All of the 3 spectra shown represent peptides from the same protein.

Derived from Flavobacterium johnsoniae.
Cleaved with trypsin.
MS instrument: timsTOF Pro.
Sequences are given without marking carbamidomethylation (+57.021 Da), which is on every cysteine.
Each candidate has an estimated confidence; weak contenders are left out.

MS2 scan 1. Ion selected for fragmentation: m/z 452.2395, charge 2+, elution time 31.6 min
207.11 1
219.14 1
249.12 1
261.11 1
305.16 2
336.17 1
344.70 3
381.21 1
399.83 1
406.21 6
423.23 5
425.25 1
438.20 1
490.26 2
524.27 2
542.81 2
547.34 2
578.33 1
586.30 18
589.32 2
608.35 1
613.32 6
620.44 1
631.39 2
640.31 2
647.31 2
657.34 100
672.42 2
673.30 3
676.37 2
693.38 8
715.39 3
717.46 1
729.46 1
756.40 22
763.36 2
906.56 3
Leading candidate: FVAYFTR [near certain, 99%]
Fragment annotation:
249.12 → int. FT
406.21 → y(3)-17
423.23 → y(3)
586.30 → y(4)
640.31 → y(5)-17
657.34 → y(5)
756.40 → y(6)

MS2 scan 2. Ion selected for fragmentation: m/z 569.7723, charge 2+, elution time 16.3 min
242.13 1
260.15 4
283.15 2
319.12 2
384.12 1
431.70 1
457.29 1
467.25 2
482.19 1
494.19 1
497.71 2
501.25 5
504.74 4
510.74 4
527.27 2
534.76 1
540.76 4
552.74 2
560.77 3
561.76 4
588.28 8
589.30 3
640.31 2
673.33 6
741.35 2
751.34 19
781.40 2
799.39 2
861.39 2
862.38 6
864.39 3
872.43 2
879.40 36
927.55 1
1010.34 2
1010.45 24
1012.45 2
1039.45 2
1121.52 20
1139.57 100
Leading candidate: KMQYSYYR [near certain, 99%]
Fragment annotation:
242.13 → b(2)-18
501.25 → y(3)
560.77 → p-18^2
588.28 → y(4)
751.34 → y(5)
861.39 → y(6)-18
862.38 → y(6)-17
879.40 → y(6)
1010.45 → y(7)

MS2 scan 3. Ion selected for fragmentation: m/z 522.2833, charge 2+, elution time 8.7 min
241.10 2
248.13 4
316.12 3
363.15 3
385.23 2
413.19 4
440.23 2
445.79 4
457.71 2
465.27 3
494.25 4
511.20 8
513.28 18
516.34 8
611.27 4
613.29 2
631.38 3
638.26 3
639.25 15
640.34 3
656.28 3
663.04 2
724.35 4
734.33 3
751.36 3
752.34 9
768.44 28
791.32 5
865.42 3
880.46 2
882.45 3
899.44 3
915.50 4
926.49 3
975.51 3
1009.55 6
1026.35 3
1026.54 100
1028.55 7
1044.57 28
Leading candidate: QFHDQIKK [near certain, 99%]
Fragment annotation:
248.13 → a(2)
413.19 → b(3)
440.23 → b(7)-18^2
511.20 → b(4)-17
513.28 → p-18^2
516.34 → y(4)
631.38 → y(5)
638.26 → b(5)-18
639.25 → b(5)-17
656.28 → b(5)
751.36 → b(6)-18
752.34 → b(6)-17
768.44 → y(6)
915.50 → y(7)

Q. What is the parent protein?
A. Restriction modification system DNA specificity domain protein (Fjoh_4394, A5FBL2).

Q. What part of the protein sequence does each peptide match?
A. KMQYSYYR (193-200), FVAYFTR (322-328), QFHDQIKK (331-338).

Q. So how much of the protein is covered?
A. 23 of 414 residues (6%).